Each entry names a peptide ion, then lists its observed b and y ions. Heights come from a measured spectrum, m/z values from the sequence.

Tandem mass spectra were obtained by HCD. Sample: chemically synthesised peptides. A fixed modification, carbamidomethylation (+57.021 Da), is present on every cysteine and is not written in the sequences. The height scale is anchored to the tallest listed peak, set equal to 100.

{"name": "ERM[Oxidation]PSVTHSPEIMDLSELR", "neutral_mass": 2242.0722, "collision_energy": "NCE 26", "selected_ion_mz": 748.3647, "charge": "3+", "data": [[288.203, 20, "y2"], [477.727, 30, "b8++"], [504.278, 10, "y4"], [521.243, 100, "b9++"], [601.808, 40, "y10++"], [617.362, 10, "y5"], [634.290, 20, "b11++"], [645.324, 10, "y11++"], [690.832, 10, "b12++"], [732.389, 10, "y6"], [813.866, 10, "b14++"], [817.387, 10, "b7"], [863.429, 20, "y7"], [976.513, 10, "y8"], [1041.478, 20, "b9"], [1202.609, 50, "y10"]]}

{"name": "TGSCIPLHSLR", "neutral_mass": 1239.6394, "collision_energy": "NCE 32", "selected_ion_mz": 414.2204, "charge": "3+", "data": [[159.076, 18, "b2"], [175.119, 8, "y1"], [256.651, 16, "y4++"], [288.203, 3, "y2"], [313.193, 4, "y5++"], [361.719, 36, "y6++"], [375.235, 20, "y3"], [418.261, 6, "y7++"], [498.276, 2, "y8++"], [512.294, 28, "y4"], [541.792, 1, "y9++"], [570.303, 2, "y10++"], [625.378, 11, "y5"], [722.431, 100, "y6"], [835.515, 7, "y7"], [995.545, 1, "y8"]]}

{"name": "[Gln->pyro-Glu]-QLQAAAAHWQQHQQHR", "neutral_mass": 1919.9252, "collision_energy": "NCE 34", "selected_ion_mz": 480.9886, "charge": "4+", "data": [[175.119, 39, "y1"], [225.123, 42, "b2"], [284.651, 4, "y4++"], [312.178, 16, "y2"], [353.182, 100, "b3"], [417.210, 7, "y6++"], [424.219, 16, "b4"], [428.875, 62, "y9+++"], [440.236, 35, "y3"], [452.554, 38, "y10+++"], [476.233, 58, "y11+++"], [481.239, 14, "y7++"], [494.573, 8, "b13+++"], [495.256, 3, "b5"], [499.912, 60, "y12+++"], [523.591, 46, "y13+++"], [537.259, 4, "b14+++"], [566.277, 16, "y14+++"], [568.295, 57, "y4"], [574.279, 85, "y8++"], [642.808, 67, "y9++"], [678.327, 40, "y10++"], [705.354, 38, "y5"], [713.845, 32, "y11++"], [741.355, 3, "b13++"], [749.364, 17, "y12++"], [784.883, 4, "y13++"], [833.413, 18, "y6"], [961.471, 17, "y7"], [1147.550, 11, "y8"]]}

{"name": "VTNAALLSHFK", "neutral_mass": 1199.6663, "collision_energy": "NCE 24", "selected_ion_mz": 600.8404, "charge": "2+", "data": [[147.113, 10, "y1"], [201.123, 47, "b2"], [294.181, 21, "y2"], [315.166, 23, "b3"], [386.203, 39, "b4"], [408.242, 1, "y7++"], [431.240, 15, "y3"], [443.761, 2, "y8++"], [457.241, 23, "b5"], [500.782, 98, "y9++"], [518.272, 51, "y4"], [551.306, 100, "y10++"], [570.325, 18, "b6"], [631.356, 57, "y5"], [683.409, 9, "b7"], [744.440, 70, "y6"], [770.441, 3, "b8"], [815.477, 88, "y7"], [886.515, 38, "y8"], [907.500, 6, "b9"], [1000.557, 72, "y9"], [1054.568, 8, "b10"], [1101.605, 9, "y10"]]}

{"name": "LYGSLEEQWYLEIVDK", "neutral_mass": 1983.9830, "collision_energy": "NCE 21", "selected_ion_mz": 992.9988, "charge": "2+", "data": [[147.113, 15, "y1"], [262.140, 57, "y2"], [277.155, 39, "b2"], [334.176, 20, "b3"], [361.208, 84, "y3"], [421.208, 32, "b4"], [474.292, 59, "y4"], [534.292, 44, "b5"], [603.335, 51, "y5"], [663.335, 44, "b6"], [716.419, 45, "y6"], [782.898, 4, "y12++"], [792.377, 33, "b7"], [826.414, 10, "y13++"], [854.925, 100, "y14++"], [879.482, 77, "y7"], [920.436, 46, "b8"], [936.457, 45, "y15++"], [1065.562, 82, "y8"], [1106.515, 32, "b9"], [1193.620, 57, "y9"], [1269.579, 24, "b10"], [1322.663, 62, "y10"], [1382.663, 12, "b11"], [1451.705, 68, "y11"], [1511.705, 10, "b12"], [1564.789, 25, "y12"], [1624.789, 12, "b13"], [1708.843, 15, "y14"]]}

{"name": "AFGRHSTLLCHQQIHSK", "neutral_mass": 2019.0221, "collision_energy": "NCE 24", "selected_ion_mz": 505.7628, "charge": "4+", "data": [[147.113, 9, "y1"], [234.145, 9, "y2"], [285.151, 9, "b5++"], [470.235, 18, "b12+++"], [484.586, 9, "y12+++"], [575.793, 9, "y9++"], [596.302, 9, "b15+++"], [601.313, 100, "y15+++"], [625.313, 9, "b16+++"], [632.335, 27, "y10++"], [650.336, 36, "y16+++"], [682.859, 9, "y11++"]]}

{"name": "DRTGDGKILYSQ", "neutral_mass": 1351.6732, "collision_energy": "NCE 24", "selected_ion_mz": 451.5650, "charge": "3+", "data": [[147.076, 100, "y1"], [234.108, 46, "y2"], [272.135, 5, "b2"], [365.678, 4, "b7++"], [397.172, 11, "y3"], [422.220, 18, "b8++"], [430.204, 3, "b4"], [478.762, 50, "b9++"], [510.256, 1, "y4"], [545.231, 25, "b5"], [560.293, 53, "b10++"], [602.253, 6, "b6"], [603.809, 37, "b11++"], [730.348, 11, "b7"], [843.432, 7, "b8"]]}

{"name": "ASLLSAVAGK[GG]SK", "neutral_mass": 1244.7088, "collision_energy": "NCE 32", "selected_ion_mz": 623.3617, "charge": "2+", "data": [[147.113, 2, "y1"], [159.076, 6, "b2"], [234.145, 7, "y2"], [272.160, 28, "b3"], [385.245, 9, "b4"], [431.243, 1, "y8++"], [472.277, 5, "b5"], [476.283, 9, "y3"], [487.785, 2, "y9++"], [533.304, 44, "y4"], [543.314, 5, "b6"], [544.327, 2, "y10++"], [604.341, 65, "y5"], [642.382, 2, "b7"], [703.410, 44, "y6"], [774.447, 39, "y7"], [861.479, 100, "y8"], [974.563, 26, "y9"], [1087.647, 2, "y10"]]}

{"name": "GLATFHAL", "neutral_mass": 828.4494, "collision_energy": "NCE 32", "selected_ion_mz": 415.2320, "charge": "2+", "data": [[132.102, 9, "y1"], [171.113, 92, "b2"], [203.139, 5, "y2"], [242.150, 9, "b3"], [340.198, 100, "y3"], [487.266, 24, "y4"], [588.314, 23, "y5"], [659.351, 49, "y6"]]}

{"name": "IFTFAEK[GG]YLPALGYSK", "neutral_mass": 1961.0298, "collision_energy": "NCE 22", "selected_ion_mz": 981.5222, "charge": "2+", "data": [[234.145, 8, "y2"], [261.160, 4, "b2"], [362.207, 6, "b3"], [397.208, 4, "y3"], [454.230, 24, "y4"], [567.314, 9, "y5"], [580.313, 6, "b5"], [638.351, 5, "y6"], [709.356, 10, "b6"], [727.388, 9, "y12++"], [735.404, 100, "y7"], [800.922, 16, "y13++"], [848.488, 36, "y8"], [851.446, 41, "y14++"], [924.980, 26, "y15++"], [951.493, 24, "b7"], [1011.551, 38, "y9"], [1114.557, 25, "b8"], [1227.641, 67, "b9"], [1253.689, 18, "y10"], [1382.731, 19, "y11"], [1395.731, 7, "b11"], [1453.769, 14, "y12"], [1508.815, 13, "b12"]]}